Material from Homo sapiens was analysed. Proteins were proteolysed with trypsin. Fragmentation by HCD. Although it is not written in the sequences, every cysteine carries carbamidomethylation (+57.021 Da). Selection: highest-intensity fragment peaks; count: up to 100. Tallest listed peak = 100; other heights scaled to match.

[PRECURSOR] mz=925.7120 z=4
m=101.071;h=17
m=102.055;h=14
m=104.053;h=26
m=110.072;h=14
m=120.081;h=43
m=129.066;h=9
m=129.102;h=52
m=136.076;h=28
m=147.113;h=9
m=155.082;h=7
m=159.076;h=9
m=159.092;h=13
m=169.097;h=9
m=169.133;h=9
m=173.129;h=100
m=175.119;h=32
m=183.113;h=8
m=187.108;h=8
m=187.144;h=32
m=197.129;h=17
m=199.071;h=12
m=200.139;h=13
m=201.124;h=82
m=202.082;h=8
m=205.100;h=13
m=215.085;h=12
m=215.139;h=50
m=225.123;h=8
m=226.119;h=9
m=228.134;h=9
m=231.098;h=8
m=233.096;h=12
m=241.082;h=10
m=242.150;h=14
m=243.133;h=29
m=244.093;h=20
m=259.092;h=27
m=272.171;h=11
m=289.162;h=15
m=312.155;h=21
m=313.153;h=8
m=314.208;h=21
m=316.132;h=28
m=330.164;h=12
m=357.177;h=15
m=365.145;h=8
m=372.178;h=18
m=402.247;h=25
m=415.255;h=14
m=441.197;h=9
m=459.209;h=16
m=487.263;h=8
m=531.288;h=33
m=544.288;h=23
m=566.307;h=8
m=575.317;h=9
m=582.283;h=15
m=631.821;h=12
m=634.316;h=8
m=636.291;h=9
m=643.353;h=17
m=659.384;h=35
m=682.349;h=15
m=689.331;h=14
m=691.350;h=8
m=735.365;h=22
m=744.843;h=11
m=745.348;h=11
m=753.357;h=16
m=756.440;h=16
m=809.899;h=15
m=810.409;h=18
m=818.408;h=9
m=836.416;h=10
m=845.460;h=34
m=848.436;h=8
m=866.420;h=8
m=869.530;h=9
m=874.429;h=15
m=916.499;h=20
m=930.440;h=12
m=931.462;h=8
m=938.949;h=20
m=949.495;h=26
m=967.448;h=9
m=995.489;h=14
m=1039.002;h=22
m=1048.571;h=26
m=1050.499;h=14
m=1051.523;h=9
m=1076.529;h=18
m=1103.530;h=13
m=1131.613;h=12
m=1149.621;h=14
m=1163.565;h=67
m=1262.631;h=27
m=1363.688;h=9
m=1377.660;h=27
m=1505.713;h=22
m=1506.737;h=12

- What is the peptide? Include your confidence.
  SLITSDKGFVTMTLESLEEIQDVSCAWKELNR
Probability: 99%
Next best: none found

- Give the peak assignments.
  a2 173.129; b2 201.124; y9 1163.565; internal-IT 215.139; immonium F 120.081; y5 659.384; y6 845.460; y4 531.288; y1 175.119; internal-IT-28 187.144; internal-LE 243.133; y11 1377.660; y10 1262.631; internal-EE 259.092; b10 1048.571; immonium M 104.053; b9 949.495; y3 402.247; y17^2 1039.002; y12 1505.713; internal-LES-18 312.155; b3 314.208; y7 916.499; y15^2 938.949; internal-QD 244.093; internal-LEE 372.178; y8 1076.529; internal-IT-18 197.129; immonium Q 101.071; internal-ESLE 459.209; y12^2 753.357; b13-18^2 682.349; y13^2 809.899; internal-IQD 357.177; y9^2 582.283; y14^2 874.429; y2 289.162; y11^2 689.331; internal-IQ 242.150; b11 1149.621; y16^2 995.489; immonium E 102.055; b4 415.255; y18^2 1103.530; immonium W 159.092; internal-TM-28 205.100; internal-LN-28 200.139; internal-TM-18 215.085; internal-LES 330.164; y10^2 631.821; y15-17^2 930.440; internal-TM 233.096; b11-18 1131.613; y12-17^2+i 745.348; y12-17^2 744.843; internal-EE-18 241.082; internal-LN 228.134; internal-VS-18 169.097; b13-18 1363.688; b11^2 575.317; internal-LE-18 225.123; internal-EE-28 231.098; b11-18^2 566.307; b2-18 183.113; internal-VS 187.108; b13^2 691.350

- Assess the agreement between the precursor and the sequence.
  The mass error is +0.5 ppm, as the calculated m/z is 925.7116.

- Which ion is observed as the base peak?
  Peak m/z 173.129 -> a2: the first 2 residues (SL), charge 1+, minus CO.